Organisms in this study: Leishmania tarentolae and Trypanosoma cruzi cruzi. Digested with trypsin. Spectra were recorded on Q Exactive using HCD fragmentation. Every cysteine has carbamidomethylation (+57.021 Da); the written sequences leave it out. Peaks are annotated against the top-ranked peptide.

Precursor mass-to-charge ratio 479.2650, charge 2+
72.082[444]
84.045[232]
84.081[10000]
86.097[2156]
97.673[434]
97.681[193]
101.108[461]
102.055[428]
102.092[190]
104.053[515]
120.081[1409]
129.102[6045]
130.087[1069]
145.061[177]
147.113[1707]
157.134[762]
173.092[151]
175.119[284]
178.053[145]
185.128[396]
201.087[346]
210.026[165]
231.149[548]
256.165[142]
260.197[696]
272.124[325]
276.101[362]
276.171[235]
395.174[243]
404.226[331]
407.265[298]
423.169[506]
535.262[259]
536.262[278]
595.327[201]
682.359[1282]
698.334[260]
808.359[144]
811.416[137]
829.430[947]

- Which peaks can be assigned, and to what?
  y_1: 147.113
y_2: 260.197
y_3: 407.265
y_5: 595.327
y_6: 682.359
y_7: 829.430
b_2: 276.171
b_6: 698.334
b_7: 811.416
y_1-H2O: 129.102
y_1-NH3: 130.087
a_1: 101.108
int SGM: 276.101
int FSGM: 423.169
imm(K-NH3): 84.081
imm(L/I): 86.097
imm(M): 104.053
imm(F): 120.081

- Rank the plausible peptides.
  - KFSGMFLK (prob. 0.99)
Further peaks fit a co-eluting peptide: ALAEAVASGEMTQR, 3+, precursor 478.57. Ions: y_1 175.119, b_2 185.128, b_3 256.165, y_3 404.226, y_4 535.262, y_7 808.359